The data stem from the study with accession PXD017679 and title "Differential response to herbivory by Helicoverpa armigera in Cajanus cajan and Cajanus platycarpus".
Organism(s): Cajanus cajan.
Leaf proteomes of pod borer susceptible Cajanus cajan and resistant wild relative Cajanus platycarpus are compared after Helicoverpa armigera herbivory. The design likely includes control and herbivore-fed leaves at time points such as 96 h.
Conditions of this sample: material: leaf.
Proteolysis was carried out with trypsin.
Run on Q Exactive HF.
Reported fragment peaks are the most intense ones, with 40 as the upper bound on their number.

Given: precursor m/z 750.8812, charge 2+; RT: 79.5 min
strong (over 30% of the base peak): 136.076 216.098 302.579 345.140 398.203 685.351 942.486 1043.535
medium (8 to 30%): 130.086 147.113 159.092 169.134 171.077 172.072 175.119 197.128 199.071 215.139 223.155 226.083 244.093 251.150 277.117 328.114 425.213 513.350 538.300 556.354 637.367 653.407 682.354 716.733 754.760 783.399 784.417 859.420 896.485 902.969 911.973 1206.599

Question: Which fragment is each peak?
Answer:
345.14 b3
216.10 b2
398.20 y3
1043.54 y10
685.35 y6
942.49 y9
251.15 int. IH
784.42 y7
197.13 int. IT-H2O
199.07 b2-NH3
215.14 int. IT
223.16 int. IH-CO
244.09 int. NE
425.21 int. SSIH
328.11 b3-NH3
226.08 int. NE-H2O

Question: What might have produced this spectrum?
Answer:
  TNEITSAVSSIHIE (99%)

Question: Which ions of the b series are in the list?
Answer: b2 and b3.

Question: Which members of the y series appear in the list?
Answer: y3, y6, y7, y9 and y10.